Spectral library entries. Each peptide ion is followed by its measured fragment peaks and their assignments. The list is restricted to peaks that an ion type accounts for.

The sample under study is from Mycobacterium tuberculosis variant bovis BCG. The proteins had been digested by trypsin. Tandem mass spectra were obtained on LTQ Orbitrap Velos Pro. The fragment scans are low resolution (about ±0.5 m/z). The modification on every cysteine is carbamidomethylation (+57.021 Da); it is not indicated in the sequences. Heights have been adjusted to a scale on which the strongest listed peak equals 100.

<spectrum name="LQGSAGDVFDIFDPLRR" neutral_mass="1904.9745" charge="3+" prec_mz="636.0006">
<msms>
  <pt mass="242.11" intensity="4" ann="b2+"/>
  <pt mass="541.42" intensity="2" ann="y4+"/>
  <pt mass="598.55" intensity="4" ann="y16+++"/>
  <pt mass="725.62" intensity="6" ann="y12++"/>
  <pt mass="761.10" intensity="5" ann="y13++"/>
  <pt mass="804.63" intensity="5" ann="y14++"/>
  <pt mass="824.13" intensity="4" ann="y15-H2O++"/>
  <pt mass="833.15" intensity="100" ann="y15++"/>
  <pt mass="897.18" intensity="2" ann="y16++"/>
</msms>
</spectrum>
Match confidence: 99%

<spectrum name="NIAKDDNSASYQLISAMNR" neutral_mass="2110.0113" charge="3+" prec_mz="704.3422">
<msms>
  <pt mass="420.26" intensity="35" ann="y3+"/>
  <pt mass="491.31" intensity="52" ann="y4+"/>
  <pt mass="492.33" intensity="13" ann="y4+ isotope"/>
  <pt mass="561.34" intensity="7" ann="y5-NH3+"/>
  <pt mass="578.36" intensity="100" ann="y5+"/>
  <pt mass="579.33" intensity="22" ann="y5+ isotope"/>
  <pt mass="581.42" intensity="12" ann="b11-H2O++"/>
  <pt mass="691.40" intensity="92" ann="y6+"/>
  <pt mass="692.46" intensity="29" ann="y6+ isotope"/>
  <pt mass="711.10" intensity="23" ann="b13++"/>
  <pt mass="767.59" intensity="67" ann="b14++"/>
  <pt mass="771.46" intensity="72" ann="b7+"/>
  <pt mass="772.33" intensity="10" ann="b7+ isotope"/>
  <pt mass="804.69" intensity="55" ann="y7+"/>
  <pt mass="805.57" intensity="27" ann="y7+ isotope"/>
  <pt mass="811.17" intensity="51" ann="b15++"/>
  <pt mass="837.66" intensity="27" ann="b16-H2O++"/>
  <pt mass="846.66" intensity="23" ann="b16++"/>
  <pt mass="912.17" intensity="24" ann="b17++"/>
  <pt mass="932.57" intensity="13" ann="y8+"/>
  <pt mass="933.75" intensity="10" ann="y8+ isotope"/>
  <pt mass="942.70" intensity="15" ann="y17++"/>
  <pt mass="969.25" intensity="12" ann="b18++"/>
  <pt mass="1016.49" intensity="10" ann="b10+"/>
</msms>
</spectrum>
Match confidence: 99%

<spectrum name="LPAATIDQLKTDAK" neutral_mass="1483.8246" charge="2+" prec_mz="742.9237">
<msms>
  <pt mass="218.14" intensity="6" ann="y2+"/>
  <pt mass="325.23" intensity="6" ann="a4+"/>
  <pt mass="353.31" intensity="6" ann="b4+"/>
  <pt mass="416.28" intensity="5" ann="y4-H2O+"/>
  <pt mass="434.24" intensity="15" ann="y4+"/>
  <pt mass="436.28" intensity="13" ann="b5-H2O+"/>
  <pt mass="454.31" intensity="11" ann="b5+"/>
  <pt mass="549.39" intensity="9" ann="b6-H2O+"/>
  <pt mass="562.36" intensity="12" ann="y5+"/>
  <pt mass="563.44" intensity="4" ann="y5+ isotope"/>
  <pt mass="602.53" intensity="20" ann="y11++"/>
  <pt mass="634.56" intensity="11" ann="b12++"/>
  <pt mass="638.09" intensity="23" ann="y12++"/>
  <pt mass="675.49" intensity="10" ann="y6+"/>
  <pt mass="677.64" intensity="22" ann="y13-H2O++"/>
  <pt mass="682.43" intensity="24" ann="b7+"/>
  <pt mass="683.51" intensity="9" ann="b7+ isotope"/>
  <pt mass="686.60" intensity="100" ann="y13++"/>
  <pt mass="734.07" intensity="51" ann="p-H2O++"/>
  <pt mass="786.49" intensity="12" ann="y7-NH3+"/>
  <pt mass="787.57" intensity="4" ann="y7-NH3+ isotope"/>
  <pt mass="792.52" intensity="5" ann="b8-H2O+"/>
  <pt mass="803.48" intensity="22" ann="y7+"/>
  <pt mass="804.51" intensity="8" ann="y7+ isotope"/>
  <pt mass="810.45" intensity="6" ann="b8+"/>
  <pt mass="905.49" intensity="6" ann="b9-H2O+"/>
  <pt mass="918.54" intensity="45" ann="y8+"/>
  <pt mass="919.52" intensity="18" ann="y8+ isotope"/>
  <pt mass="923.54" intensity="9" ann="b9+"/>
  <pt mass="1031.60" intensity="27" ann="y9+"/>
  <pt mass="1032.57" intensity="14" ann="y9+ isotope"/>
  <pt mass="1051.66" intensity="10" ann="b10+"/>
  <pt mass="1052.71" intensity="4" ann="b10+ isotope"/>
  <pt mass="1132.67" intensity="30" ann="y10+"/>
  <pt mass="1133.65" intensity="18" ann="y10+ isotope"/>
  <pt mass="1152.68" intensity="5" ann="b11+"/>
  <pt mass="1203.68" intensity="15" ann="y11+"/>
  <pt mass="1204.66" intensity="9" ann="y11+ isotope"/>
  <pt mass="1249.77" intensity="5" ann="b12-H2O+"/>
  <pt mass="1267.72" intensity="44" ann="b12+"/>
  <pt mass="1268.72" intensity="25" ann="b12+ isotope"/>
  <pt mass="1274.76" intensity="17" ann="y12+"/>
  <pt mass="1275.80" intensity="10" ann="y12+ isotope"/>
  <pt mass="1338.74" intensity="11" ann="b13+"/>
  <pt mass="1339.76" intensity="8" ann="b13+ isotope"/>
</msms>
</spectrum>
Match confidence: 99%